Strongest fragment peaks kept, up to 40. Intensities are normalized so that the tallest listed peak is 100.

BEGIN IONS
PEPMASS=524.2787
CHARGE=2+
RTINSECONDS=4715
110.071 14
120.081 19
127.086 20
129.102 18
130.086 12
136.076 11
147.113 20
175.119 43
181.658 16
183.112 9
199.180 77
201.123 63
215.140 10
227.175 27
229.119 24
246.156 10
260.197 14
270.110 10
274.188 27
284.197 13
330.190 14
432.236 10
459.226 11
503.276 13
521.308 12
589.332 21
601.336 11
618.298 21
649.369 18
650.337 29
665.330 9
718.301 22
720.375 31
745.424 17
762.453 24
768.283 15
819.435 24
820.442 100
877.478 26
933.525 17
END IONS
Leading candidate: DIVMLSDVR
Conf.: secure, 99%
Close rivals: nothing close
Formula: C44H78N12O15S | Monoisotopic mass: 1046.5430 Da | Error: -0.2 ppm | Intensity explained: 27%
Explained peaks:
- 175.119: y1
- 201.123: a2
- 229.119: b2
- 274.188: y2
- 459.226: b4
- 589.332: y5
- 720.375: y6
- 819.435: y7
Likely interfering peptide: LLGLSSSELK (2+, m/z 523.81): y1 147.113, b2 227.175, y2 260.197, b3 284.197, y6 650.337, y8 820.442, y9 933.525

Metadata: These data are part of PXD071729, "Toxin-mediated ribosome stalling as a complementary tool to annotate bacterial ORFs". Species sampled: Mycobacterium tuberculosis H37Rv. The proteins had been digested by trypsin. The instrument was Orbitrap Eclipse.